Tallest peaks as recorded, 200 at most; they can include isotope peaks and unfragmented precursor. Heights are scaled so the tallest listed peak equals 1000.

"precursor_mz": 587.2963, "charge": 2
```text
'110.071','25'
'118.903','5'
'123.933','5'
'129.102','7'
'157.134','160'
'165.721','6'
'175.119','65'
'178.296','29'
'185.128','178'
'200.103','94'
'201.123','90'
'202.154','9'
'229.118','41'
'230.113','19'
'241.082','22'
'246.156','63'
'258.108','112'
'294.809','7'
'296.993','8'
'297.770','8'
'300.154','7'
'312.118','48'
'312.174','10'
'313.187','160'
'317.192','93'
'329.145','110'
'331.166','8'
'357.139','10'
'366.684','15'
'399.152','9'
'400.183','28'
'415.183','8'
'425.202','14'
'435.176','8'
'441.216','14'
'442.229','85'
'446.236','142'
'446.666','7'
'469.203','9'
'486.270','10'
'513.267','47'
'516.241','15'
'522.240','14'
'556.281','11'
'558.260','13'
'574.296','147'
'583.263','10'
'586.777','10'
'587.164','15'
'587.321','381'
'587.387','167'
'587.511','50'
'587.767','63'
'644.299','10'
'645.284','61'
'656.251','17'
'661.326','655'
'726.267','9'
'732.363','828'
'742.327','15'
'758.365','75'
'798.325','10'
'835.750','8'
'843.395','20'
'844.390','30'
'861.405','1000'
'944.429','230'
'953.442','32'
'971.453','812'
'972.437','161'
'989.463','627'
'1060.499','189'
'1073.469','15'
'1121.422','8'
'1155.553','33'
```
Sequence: LAQEASAE(+57.02)AAR
Confidence in the match: toss-up, 40%
Runners-up: none in contention
Neutral mass: 1172.578 Da
Peak assignments: a2 (157.13), y1 (175.12), b2 (185.13), internal AQ (200.10), internal ASA (230.11), y2 (246.16), internal QE (258.11), b3 (313.19), y3 (317.19), internal AQE (329.15), y6^2+ (331.17), y7^2+ (366.68), internal AQEA (400.18), b4-NH3 (425.20), b4 (442.23), b5 (513.27), y10-NH3^2+ (522.24), y5-H2O (556.28), y5 (574.30), y6-NH3 (644.30), y6 (661.33), y7 (732.36), y8-H2O (843.40), y8 (861.41), y9-H2O (971.45), y9-NH3 (972.44), y9 (989.46), y10 (1060.50)

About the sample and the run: Enzyme used for proteolysis: trypsin. Mass spectrometer: Orbitrap Fusion Lumos. Multiply charged fragments may be listed at their singly charged m/z, since the data were charge-deconvoluted.